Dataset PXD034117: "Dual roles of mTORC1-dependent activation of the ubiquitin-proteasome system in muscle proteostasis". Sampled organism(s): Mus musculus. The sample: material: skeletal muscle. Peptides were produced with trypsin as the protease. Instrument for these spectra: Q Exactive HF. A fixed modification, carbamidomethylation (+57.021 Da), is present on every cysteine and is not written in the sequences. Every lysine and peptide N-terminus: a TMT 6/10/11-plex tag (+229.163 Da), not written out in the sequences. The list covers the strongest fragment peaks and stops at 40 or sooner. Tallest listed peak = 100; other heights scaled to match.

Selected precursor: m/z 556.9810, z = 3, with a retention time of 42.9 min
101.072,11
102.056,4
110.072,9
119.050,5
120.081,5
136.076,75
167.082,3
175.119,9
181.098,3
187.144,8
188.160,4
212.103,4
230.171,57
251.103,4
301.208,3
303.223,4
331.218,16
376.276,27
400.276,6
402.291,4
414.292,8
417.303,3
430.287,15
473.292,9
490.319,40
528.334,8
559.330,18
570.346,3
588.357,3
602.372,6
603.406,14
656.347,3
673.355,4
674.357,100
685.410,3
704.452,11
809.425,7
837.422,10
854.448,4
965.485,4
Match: TVEDYQTLNK
Confidence: 99%
Theoretical neutral mass: 1667.9136 Da | Error: +4.5 ppm | Explained intensity: 80% | Bonds covered: 9 of 9 | Protein match: GDH/6PGL endoplasmic bifunctional protein (H6pd, Q8CFX1) | Organism: Mus musculus | Neutral mass: 1667.921 Da
Peak assignments: {"674.357": "b4", "136.076": "imm. Y", "230.171": "whole tag", "490.319": "y2", "376.276": "y1", "559.330": "b3", "331.218": "b1", "430.287": "b2", "603.406": "y3", "704.452": "y4", "101.072": "imm. Q", "837.422": "b5", "473.292": "y2-NH3", "809.425": "a5", "102.056": "imm. E", "965.485": "b6", "402.291": "a2", "303.223": "a1", "656.347": "b4-H2O"}